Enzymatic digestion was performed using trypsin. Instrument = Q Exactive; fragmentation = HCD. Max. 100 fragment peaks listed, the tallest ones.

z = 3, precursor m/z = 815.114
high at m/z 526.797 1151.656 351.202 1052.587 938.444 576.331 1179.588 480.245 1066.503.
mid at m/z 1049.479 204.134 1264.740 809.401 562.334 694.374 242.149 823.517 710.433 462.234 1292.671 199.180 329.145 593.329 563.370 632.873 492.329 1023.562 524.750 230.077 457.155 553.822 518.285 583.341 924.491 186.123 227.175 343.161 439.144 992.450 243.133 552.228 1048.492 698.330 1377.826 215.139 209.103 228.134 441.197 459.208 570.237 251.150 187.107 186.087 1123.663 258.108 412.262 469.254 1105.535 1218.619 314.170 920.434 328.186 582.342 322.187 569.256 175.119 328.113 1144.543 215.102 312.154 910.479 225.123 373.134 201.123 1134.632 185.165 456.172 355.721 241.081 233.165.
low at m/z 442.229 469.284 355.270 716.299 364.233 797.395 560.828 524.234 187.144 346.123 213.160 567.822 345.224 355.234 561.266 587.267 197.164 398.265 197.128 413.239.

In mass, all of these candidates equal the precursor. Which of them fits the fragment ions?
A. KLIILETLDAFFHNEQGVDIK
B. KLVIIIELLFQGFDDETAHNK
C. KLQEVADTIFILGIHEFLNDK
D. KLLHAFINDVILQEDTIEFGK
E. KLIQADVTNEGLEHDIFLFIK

KLLHAFINDVILQEDTIEFGK, candidate D.

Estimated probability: 99%
Ions assigned: 185.165 internal VI-CO, 186.123 y2-H2O, 187.107 y2-NH3, 187.144 internal TI-CO, 197.128 internal TI-H2O, 199.180 internal LL-CO, 204.134 y2, 209.103 internal HA, 213.160 internal VI, 215.102 internal DV, 215.139 internal TI, 225.123 internal IE-H2O, 227.175 internal LL, 228.134 internal IN, 230.077 internal ND, 242.149 internal LQ, 243.133 internal IE, 251.150 internal LH, 258.108 internal QE, 322.187 internal LHA, 328.113 internal EDT-H2O, 328.186 internal DVI, 329.145 internal NDV, 343.161 internal IND, 346.123 internal EDT, 351.202 y3, 355.234 internal ILQ, 355.270 b3, 355.721 b6^2, 364.233 internal LLH, 373.134 internal QED, 412.262 b7^2, 442.229 internal INDV, 459.208 internal EDTI, 462.234 y4-H2O, 469.254 internal LHAF, 469.284 b8^2, 480.245 y4, 492.329 b4, 518.285 b9-NH3^2, 524.750 y9-H2O^2, 526.797 b9^2, 563.370 b5, 567.822 b10-NH3^2, 576.331 b10^2, 593.329 y5, 632.873 b11^2, 694.374 y6, 710.433 b6, 809.401 y7, 823.517 b7, 920.434 y8-H2O, 938.444 y8, 1048.492 y9-H2O, 1049.479 y9-NH3, 1052.587 b9, 1066.503 y9, 1123.663 a10, 1134.632 b10-NH3, 1151.656 b10, 1179.588 y10, 1264.740 b11, 1292.671 y11, 1377.826 b12